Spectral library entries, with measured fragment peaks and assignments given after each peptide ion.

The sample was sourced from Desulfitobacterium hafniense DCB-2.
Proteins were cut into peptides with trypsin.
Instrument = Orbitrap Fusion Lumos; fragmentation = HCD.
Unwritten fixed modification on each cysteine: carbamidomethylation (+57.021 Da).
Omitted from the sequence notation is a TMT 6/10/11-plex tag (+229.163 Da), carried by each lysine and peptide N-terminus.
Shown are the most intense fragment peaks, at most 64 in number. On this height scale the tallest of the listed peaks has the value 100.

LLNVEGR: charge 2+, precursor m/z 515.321
570.388	100 b3
232.143	84 y2
872.508	69
230.173	65 cleaved tag
871.509	56
875.516	54
874.518	49
343.258	42 b1
175.121	41 y1
669.457	38 b4
687.386	36 y6
798.501	36 b5
456.344	31 b2
158.094	25 y1-NH3
315.263	22 a1
800.471	21
641.462	19 a4
629.353	18
215.116	17 y2-NH3
574.301	15 y5
228.137	12 int. LN
459.318	11
557.274	10 y5-NH3
770.506	10 a5
326.150	9
854.483	9
376.280	9
857.493	8
542.393	8 a3
116.072	7
523.317	7
288.206	7
102.056	7 immonium E
401.292	7
112.088	6 immonium R-NH3
460.257	6 y4
344.160	6 y3-NH3
821.437	6
361.187	6 y3
188.162	5
855.526	5 b6
172.110	5
757.438	5
186.126	5 int. NV-CO
115.088	5
214.121	5 int. NV
327.207	5 int. LNV
173.094	5
506.810	4 precursor-NH3++
186.155	4
428.349	4 a2
506.317	4 precursor-H2O++
742.439	4
892.474	4
173.152	3
176.162	3
229.121	3 int. VE
100.052	3
670.357	3 y6-NH3
198.090	3
572.404	3
341.222	3
343.165	3 int. NVE
443.230	3 y4-NH3
Match probability: 99%

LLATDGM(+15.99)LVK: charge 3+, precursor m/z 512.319
642.371	100
376.279	65 y1
536.311	56
230.172	29 cleaved tag
475.348	26 y2
800.478	23 b6
317.205	18
869.500	14
527.344	14
527.380	12 b3
588.434	11 y3
755.456	11
456.343	10 b2
649.396	10
193.635	9
743.456	9 b5
343.258	6 b1
201.125	6
947.514	5 b7
499.349	5
746.413	5
628.429	5 b4
885.495	4
774.408	4
370.183	4
763.439	4
659.380	4
570.386	4
883.516	4 b7-CH4SO
228.136	4
200.141	4
484.807	4
289.210	4
183.114	3
305.713	3
326.174	3
268.659	3
610.418	3 b4-H2O
315.262	3 a1
384.248	3
841.505	3
322.149	3
296.199	3
782.467	2 b6-H2O
120.082	2
178.255	2
369.180	2
166.088	2
176.161	2
546.296	2
598.418	2
855.521	2
133.044	2
447.316	2
929.503	2 b7-H2O
363.227	2
391.738	2
772.482	2 a6
185.166	2
552.307	2
414.258	2
441.323	2
124.040	2
375.276	2
Match probability: 99%

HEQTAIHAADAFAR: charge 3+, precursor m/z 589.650
110.072	100 immonium H
721.369	64 y7
464.266	62 y4
796.422	57 b5
354.191	50 b4-H2O++
230.172	36 cleaved tag
496.277	35 b2
367.233	34 b1
175.121	33 y1
650.331	33 y6
725.385	32 b4
858.429	30 y8
624.337	28 b3
909.507	26 b6
312.672	25 b3++
209.105	23 int. HA
258.111	22 int. EQ
768.427	17 a5
363.197	15 b4++
181.110	15 int. HA-CO
229.132	14 y2-NH3
158.094	12 y1-NH3
707.374	12 b4-H2O
120.082	12 immonium F
257.155	11
579.294	11 y5
697.390	10 a4
881.512	10 a6
298.675	10
1022.513	10
778.412	10 b5-H2O
615.336	10
681.358	10
398.715	10 b5++
519.293	9
329.149	9 int. AADA
339.238	9 a1
429.719	8 y8++
376.202	8 y3-NH3
1021.513	8
341.184	8
395.171	7 int. HAAD
191.120	7 int. AF-CO
219.115	7 int. AF
971.513	7 y9
785.442	6
262.132	6
752.395	6 b12-H2O++
389.710	6 b5-H2O++
466.209	5
393.228	5 y3
1025.522	5 y10-NH3
173.094	5 int. TA
565.315	5
596.341	5 a3
405.181	5 int. ADAF
166.063	5
251.153	4 int. IH
468.282	4 a2
1024.524	4
116.072	4
136.077	4
246.159	4 y2
513.304	4
Match probability: 99%